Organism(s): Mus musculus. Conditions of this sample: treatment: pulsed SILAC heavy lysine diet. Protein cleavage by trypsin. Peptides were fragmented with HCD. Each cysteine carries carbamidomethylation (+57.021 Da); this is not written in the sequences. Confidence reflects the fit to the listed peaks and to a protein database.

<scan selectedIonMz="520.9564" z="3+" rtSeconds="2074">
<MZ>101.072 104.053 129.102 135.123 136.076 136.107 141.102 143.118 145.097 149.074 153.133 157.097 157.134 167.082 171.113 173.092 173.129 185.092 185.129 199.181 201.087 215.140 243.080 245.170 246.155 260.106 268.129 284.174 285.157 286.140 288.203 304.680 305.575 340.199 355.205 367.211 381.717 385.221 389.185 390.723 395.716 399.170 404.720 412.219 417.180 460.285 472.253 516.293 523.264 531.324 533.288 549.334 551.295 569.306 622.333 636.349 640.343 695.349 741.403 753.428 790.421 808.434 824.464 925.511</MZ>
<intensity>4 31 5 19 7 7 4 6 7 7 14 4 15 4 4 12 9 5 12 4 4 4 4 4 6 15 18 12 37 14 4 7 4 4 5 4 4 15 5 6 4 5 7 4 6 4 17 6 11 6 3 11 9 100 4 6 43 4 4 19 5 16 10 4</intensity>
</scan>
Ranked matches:
- MQK[+6.0201]EITALAPSTMK[+6.0201], high
Modified residues: a heavy SILAC label on K3 and a heavy SILAC label on K14
Chemical formula: C54[13C]12H117N17O21S2
Calculated monoisotopic mass: 1559.8454 Da
Intensity explained: 78%
Backbone bonds with an ion: 11 of 13
Observed mass: 1559.847 Da
Order not shown by the fragments: M1-Q2, K3-E4
Fragment ions:
y5+	569.306
y6+	640.343
y5++	285.157
immonium M	104.053
y7+	753.428
y1-H2O+	135.123
int PST-H2O	268.129
y4+	472.253
b7+	808.434
int AL-CO	157.134
b2+	260.106
y3+	385.221
int PST	286.140
y1+	153.133
y2+	284.174
int TA	173.092
int AL	185.129
b4+	523.264
y8+	824.464
y5-H2O+	551.295
int TA-CO	145.097
b7++	404.720
y1-NH3+	136.107
int PSTM	417.180
b5+	636.349
b7-H2O+	790.421
int PS	185.092
immonium Q	101.072
int PS-H2O	167.082
int PS-CO	157.097
b7-H2O++	395.716
int IT	215.140
y9+	925.511
b2-NH3+	243.080
y6-H2O+	622.333
y3-H2O+	367.211